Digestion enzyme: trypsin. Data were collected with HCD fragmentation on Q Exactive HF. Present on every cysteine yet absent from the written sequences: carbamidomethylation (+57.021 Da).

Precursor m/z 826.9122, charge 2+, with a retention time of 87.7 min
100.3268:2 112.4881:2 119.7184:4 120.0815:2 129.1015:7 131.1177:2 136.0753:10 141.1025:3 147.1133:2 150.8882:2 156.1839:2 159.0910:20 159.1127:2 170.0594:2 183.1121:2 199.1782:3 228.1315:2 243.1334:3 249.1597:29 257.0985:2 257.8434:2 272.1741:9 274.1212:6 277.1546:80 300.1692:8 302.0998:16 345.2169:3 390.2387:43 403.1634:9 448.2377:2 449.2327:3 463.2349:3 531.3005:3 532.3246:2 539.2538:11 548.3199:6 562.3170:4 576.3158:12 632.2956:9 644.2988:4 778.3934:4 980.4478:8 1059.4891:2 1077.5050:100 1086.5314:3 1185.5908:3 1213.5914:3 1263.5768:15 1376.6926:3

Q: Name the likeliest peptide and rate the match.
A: YLLWPSDSEINSTK
Confidence: 0.99
Not ruled out: nothing close

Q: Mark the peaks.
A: 147.11 is y1 | 449.23 is y4 | 562.32 is y5 | 778.39 is y7 | 980.45 is y9 | 1077.51 is y10 | 539.25 is y10^2 | 1263.58 is y11 | 632.30 is y11^2 | 1376.69 is y12 | 277.15 is b2 | 390.24 is b3 | 576.32 is b4 | 129.10 is y1-H2O | 1059.49 is y10-H2O | 249.16 is a2 | 548.32 is a4 | 243.13 is internal-EI | 272.17 is internal-LW-CO | 300.17 is internal-LW | 136.08 is imm Y | 159.09 is imm W